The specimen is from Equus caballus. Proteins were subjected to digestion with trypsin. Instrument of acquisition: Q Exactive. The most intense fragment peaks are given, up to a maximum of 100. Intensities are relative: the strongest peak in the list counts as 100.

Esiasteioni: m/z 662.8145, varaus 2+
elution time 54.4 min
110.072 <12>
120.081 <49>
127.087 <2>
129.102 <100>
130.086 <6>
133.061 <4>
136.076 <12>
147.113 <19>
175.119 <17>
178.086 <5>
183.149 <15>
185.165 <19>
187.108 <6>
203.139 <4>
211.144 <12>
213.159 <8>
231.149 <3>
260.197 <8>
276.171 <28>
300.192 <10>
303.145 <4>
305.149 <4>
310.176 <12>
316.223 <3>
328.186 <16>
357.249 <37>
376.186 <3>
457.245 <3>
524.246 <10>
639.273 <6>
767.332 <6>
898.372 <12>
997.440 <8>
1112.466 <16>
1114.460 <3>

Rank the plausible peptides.
VLDVMQDSFDR [secure]

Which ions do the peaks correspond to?
175.119 [y1], 524.246 [y4], 639.273 [y5], 767.332 [y6], 898.372 [y7], 997.440 [y8], 1112.466 [y9], 213.159 [b2], 328.186 [b3], 310.176 [b3-H2O], 185.165 [a2], 300.192 [a3], 120.081 [immonium F]

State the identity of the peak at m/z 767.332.
Ion: y6. m/z: 767.332. Corresponds to the last 6 residues (QDSFDR), charge 1+.

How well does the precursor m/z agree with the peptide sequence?
The calculated m/z is 662.8137, so the error is +1.2 ppm.

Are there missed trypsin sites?
No site was missed.

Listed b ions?
b2 and b3.